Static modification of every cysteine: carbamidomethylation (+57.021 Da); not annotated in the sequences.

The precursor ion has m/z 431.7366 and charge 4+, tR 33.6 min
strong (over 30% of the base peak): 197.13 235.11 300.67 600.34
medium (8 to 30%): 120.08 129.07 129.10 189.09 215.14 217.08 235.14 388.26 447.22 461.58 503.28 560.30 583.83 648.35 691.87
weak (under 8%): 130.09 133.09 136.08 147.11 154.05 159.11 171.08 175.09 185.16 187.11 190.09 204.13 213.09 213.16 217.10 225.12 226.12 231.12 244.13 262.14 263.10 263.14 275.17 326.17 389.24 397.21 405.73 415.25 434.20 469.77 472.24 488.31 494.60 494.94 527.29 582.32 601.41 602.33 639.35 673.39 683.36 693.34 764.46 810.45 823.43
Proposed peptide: EIVSELDKHIIGQDK
P(correct): 99%
Modified residues: none
Elemental formula: C75H126N20O26
Monoisotopic mass: 1722.9152 Da
Mass error: +1.2 ppm
Matched intensity: 27%
Cleavages seen: 12 of 14
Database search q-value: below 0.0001
Species: Photorhabdus laumondii
Precursor neutral mass: 1722.917 Da
Order taken from the database: E1-I2, G12-Q13
Peak labels: 691.87 y12²⁺; 447.22 y4; 583.83 y10²⁺; 560.30 y5; 461.58 y12³⁺; 215.14 a2; 129.10 y1-H2O; 648.35 y11²⁺; 810.45 y7; 147.11 y1; 673.39 y6; 527.29 y9²⁺; 130.09 y1-NH3; 262.14 y2; 494.94 y13³⁺ 13C; 469.77 y8²⁺; 494.60 y13³⁺; 244.13 y2-H2O; 405.73 y7²⁺; 225.12 b2-H2O; 683.36 y12-NH3²⁺
Likely co-fragmented peptide: DFPDLAGK, charge 2, m/z 431.72; its peaks: 204.13 y2; 263.10 b2; 275.17 y3; 388.26 y4; 503.28 y5; 600.34 y6

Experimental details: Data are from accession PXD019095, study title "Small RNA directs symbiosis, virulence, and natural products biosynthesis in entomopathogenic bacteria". This one is from Photorhabdus laumondii. Digestion enzyme: trypsin. Measurements were performed with Q Exactive as the instrument.